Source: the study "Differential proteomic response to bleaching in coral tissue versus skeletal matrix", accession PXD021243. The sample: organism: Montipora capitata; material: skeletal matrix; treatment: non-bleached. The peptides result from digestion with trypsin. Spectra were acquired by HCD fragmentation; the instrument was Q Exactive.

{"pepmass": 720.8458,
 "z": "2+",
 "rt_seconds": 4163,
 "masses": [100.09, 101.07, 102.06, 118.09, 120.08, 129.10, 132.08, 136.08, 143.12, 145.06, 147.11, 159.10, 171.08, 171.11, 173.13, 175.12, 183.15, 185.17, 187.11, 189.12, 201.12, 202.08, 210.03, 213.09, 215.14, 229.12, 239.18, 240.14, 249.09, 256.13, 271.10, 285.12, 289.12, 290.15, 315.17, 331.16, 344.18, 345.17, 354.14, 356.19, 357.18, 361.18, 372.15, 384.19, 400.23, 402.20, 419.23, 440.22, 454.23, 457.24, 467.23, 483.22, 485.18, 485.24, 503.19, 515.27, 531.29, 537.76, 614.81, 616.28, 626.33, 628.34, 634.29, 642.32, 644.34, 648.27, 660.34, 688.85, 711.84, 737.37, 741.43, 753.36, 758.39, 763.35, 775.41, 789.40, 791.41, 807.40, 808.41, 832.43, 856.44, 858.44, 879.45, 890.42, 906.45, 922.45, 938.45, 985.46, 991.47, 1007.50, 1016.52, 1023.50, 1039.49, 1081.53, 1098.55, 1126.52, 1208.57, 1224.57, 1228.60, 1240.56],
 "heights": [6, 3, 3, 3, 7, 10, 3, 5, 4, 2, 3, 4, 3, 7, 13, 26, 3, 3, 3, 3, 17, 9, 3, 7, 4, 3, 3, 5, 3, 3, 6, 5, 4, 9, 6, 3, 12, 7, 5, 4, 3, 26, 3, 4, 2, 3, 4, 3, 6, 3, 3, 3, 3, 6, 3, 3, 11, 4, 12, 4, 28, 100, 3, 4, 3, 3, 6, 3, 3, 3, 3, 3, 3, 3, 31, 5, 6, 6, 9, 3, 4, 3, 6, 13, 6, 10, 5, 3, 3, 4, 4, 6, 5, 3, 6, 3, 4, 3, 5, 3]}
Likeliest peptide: LSGGSTMYPGISDR (confidence 99%)
PTMs: none | Calculated mass: 1439.6715 Da | Cleavages seen: 8 of 13 | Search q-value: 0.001 | Measured neutral mass: 1439.677 Da | Order not fixed by the main ion series: L1-S2, P9-S12
Fragment annotation: imm. Y at 136.08; a2 at 173.13; y1 at 175.12; b2 at 201.12; internal SGG at 202.08; b3-18 at 240.14; internal SGGS at 289.12; y2 at 290.15; b4 at 315.17; b5-18 at 384.19; b5 at 402.20; b6-18 at 485.24; b7-18 at 616.28; y6-18 at 626.33; b7 at 634.29; y6 at 644.34; p-18(2+) at 711.84; y7-18 at 789.40; y7 at 807.40; y8 at 938.45; y9 at 1039.49; y10 at 1126.52; y12 at 1240.56